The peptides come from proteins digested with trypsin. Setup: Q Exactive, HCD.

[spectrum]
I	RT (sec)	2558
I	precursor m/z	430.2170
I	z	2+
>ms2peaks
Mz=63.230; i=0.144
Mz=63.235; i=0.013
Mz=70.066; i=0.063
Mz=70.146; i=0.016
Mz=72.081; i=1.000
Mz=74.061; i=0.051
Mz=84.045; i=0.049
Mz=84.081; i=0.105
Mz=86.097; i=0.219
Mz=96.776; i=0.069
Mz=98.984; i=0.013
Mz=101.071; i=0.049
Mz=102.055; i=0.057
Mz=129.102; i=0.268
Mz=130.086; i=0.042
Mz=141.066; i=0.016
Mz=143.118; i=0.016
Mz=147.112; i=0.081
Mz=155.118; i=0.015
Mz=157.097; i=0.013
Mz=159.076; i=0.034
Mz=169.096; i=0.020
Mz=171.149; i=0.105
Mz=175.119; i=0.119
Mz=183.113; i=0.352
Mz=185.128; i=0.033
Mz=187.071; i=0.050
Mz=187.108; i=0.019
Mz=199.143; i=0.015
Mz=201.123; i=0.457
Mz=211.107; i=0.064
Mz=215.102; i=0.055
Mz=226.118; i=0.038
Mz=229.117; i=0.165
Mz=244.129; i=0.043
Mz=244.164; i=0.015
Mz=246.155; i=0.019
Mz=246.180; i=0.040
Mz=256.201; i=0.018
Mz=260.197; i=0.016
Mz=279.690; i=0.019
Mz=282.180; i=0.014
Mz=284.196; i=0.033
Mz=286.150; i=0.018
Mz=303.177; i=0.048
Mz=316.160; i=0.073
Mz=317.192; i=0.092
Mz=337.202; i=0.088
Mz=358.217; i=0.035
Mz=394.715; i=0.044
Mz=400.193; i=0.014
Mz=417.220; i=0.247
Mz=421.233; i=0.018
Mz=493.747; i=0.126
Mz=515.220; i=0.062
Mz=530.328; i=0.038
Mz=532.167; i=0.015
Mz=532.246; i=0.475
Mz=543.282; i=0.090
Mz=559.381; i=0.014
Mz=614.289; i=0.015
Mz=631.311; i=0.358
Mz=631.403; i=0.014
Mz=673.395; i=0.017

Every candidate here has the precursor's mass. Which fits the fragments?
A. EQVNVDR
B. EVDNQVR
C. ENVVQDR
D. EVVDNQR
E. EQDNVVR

The answer is D.

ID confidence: fairly high
Marked peaks:
  72.081 imm. V
  84.045 imm. E-H2O
  101.071 imm. Q
  102.055 a1
  171.149 int(VV-CO)
  175.119 y1
  187.108 int(VD-CO)
  199.143 int(VV)
  201.123 a2
  211.107 b2-H2O
  215.102 int(VD)
  229.117 b2
  286.150 y2-NH3
  303.177 y2
  316.160 y5 2+
  400.193 y3-NH3
  417.220 y3
  515.220 y4-NH3
  532.246 y4
  614.289 y5-NH3
  631.311 y5